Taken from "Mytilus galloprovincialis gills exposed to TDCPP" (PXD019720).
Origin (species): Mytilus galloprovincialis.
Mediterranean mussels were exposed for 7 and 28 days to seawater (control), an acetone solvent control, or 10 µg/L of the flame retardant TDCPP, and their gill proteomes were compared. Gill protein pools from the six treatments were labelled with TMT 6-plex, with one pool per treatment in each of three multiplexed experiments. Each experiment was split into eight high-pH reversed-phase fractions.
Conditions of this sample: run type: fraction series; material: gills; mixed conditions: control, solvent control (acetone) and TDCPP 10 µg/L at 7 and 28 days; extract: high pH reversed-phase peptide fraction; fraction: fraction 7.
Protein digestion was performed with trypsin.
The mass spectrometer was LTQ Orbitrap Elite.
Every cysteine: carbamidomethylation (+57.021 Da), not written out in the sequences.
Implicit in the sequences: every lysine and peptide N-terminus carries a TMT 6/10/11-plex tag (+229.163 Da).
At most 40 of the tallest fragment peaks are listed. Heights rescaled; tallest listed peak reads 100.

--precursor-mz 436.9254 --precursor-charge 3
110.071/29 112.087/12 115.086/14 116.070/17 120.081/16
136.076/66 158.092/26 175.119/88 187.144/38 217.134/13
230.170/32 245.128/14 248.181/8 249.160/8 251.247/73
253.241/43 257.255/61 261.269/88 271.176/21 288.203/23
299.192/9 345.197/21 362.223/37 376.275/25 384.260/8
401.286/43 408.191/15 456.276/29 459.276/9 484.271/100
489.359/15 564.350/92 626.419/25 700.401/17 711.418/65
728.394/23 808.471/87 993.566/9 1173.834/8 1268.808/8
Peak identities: 175.119 -> y1, 288.203 -> y2, 401.286 -> y3, 564.350 -> y4, 711.418 -> y5, 808.471 -> y6, 345.197 -> b1, 158.092 -> y1-NH3, 271.176 -> y2-NH3, 384.260 -> y3-NH3, 484.271 -> b2-NH3, 728.394 -> b4-NH3, 217.134 -> int. PF-CO, 245.128 -> int. PF, 408.191 -> int. PFY, 112.087 -> imm(R-NH3), 120.081 -> imm(F), 136.076 -> imm(Y), 230.170 -> tag ion
Sequence: DRPFYLLR, probability 0.99
Mods: only the fixed ones; Elemental formula: C59[13C]4H98N15[15N]O14; Calculated mass: 1307.7553 Da; Cleavages seen: 7 of 7; Observed mass: 1307.754 Da; Order not fixed by the main ion series: none